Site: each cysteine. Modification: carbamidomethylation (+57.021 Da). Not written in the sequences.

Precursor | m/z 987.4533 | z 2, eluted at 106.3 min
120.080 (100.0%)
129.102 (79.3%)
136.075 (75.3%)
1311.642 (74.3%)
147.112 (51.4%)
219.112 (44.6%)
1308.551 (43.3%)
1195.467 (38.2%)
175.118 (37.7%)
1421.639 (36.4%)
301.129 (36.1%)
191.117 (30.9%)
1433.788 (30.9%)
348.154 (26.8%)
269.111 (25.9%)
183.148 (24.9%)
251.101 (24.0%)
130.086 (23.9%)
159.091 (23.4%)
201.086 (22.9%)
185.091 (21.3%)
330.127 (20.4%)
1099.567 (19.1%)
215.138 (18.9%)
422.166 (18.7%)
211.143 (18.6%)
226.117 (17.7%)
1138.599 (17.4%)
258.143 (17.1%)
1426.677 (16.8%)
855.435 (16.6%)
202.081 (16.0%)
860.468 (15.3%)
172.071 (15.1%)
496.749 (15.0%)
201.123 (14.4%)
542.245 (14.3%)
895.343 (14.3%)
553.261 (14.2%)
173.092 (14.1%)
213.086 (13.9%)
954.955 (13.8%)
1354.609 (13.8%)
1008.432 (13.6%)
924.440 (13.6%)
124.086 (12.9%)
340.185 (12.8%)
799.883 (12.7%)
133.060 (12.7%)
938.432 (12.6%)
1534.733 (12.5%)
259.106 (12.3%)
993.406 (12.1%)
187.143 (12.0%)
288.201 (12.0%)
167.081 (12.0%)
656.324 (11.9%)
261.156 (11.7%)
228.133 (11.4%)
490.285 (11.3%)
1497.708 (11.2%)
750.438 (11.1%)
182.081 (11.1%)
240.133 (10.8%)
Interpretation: FAEEADPDGYEFLETLK
Confidence: 99%
Elemental formula: C90H128N18O32; Theoretical neutral mass: 1972.8942 Da; Precursor error: -1.1 ppm; Intensity explained: 42%; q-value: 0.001; From protein: Calsequestrin-1 (Casq1, O09165); Location: 288-304; Organism: Mus musculus; Peptide ends: one end was not made by the enzyme
What each peak is: 120.08 -> imm. F, 129.10 -> y1-H2O, 130.09 -> y1-NH3, 136.08 -> imm. Y, 147.11 -> y1, 191.12 -> a2, 219.11 -> b2, 330.13 -> int(AEE), 348.15 -> b3, 490.29 -> y4, 553.26 -> int(YEFL), 656.32 -> y11²⁺, 750.44 -> y6, 1099.57 -> y9, 1311.64 -> y11, 1426.68 -> y12, 1497.71 -> y13

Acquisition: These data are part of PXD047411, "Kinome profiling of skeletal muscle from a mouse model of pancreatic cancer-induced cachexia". Sample from Mus musculus. Experimental condition: strain: C57BL/6J; material: quadriceps muscle; extract: multiplexed kinase inhibitor bead enrichment. The digesting enzyme was trypsin. The instrument was Q Exactive HF, and the fragmentation method was HCD.